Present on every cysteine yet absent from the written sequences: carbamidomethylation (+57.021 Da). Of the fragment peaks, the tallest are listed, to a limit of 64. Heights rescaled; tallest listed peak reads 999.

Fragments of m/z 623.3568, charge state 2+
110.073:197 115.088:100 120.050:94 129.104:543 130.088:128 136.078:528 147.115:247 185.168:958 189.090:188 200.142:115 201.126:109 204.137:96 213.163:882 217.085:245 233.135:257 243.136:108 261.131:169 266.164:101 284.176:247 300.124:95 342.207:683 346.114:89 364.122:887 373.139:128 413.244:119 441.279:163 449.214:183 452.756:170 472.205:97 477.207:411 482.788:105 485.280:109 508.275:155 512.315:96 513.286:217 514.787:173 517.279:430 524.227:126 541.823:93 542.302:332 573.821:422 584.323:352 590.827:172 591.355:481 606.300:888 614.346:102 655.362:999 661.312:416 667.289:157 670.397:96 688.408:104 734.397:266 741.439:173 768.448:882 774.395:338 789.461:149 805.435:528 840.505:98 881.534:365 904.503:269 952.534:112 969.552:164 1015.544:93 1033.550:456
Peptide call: VLEVAKPGM(ox)TGK (very strong, 99%)
PTMs: oxidation on M9
Precursor error: +15.4 ppm
Matched intensity: 51%
Bonds covered: 8 of 11
Observed mass: 1244.699 Da
Annotated peaks:
a2: 185.17
y6: 606.30
b2: 213.16
b3: 342.21
y1-18: 129.10
y8: 805.44
precursor-64^2+: 591.36
y10: 1033.55
y10^2+: 517.28
y11^2+: 573.82
y6-64: 542.30
y9: 904.50
y7: 734.40
y1: 147.12
y8-64: 741.44
y9^2+: 452.76
y10-64: 969.55
b4: 441.28
y10-18^2+: 508.28
y1-17: 130.09
int LEVA: 413.24
y10-64^2+: 485.28
precursor-18^2+: 614.35
y9-64: 840.51
y2: 204.14
b5: 512.32
y7-64: 670.40
y11-64^2+: 541.82
y10-18: 1015.54
Further peaks fit a co-eluting peptide: SEM(ox)IIAATQHK (2+), giving b2 217.09, y2 284.18, b3 364.12, b4 477.21, y4 513.29, y5 584.32, y6 655.36, y7 768.45, y8 881.53

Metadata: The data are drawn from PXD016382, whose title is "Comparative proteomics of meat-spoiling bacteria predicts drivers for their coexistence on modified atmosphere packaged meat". The sample: material: bacterial cells; medium: meat simulation medium; time: exponential growth phase. Digestion protease: trypsin. Instrument used: Q Exactive HF-X. Fragmentation used: HCD.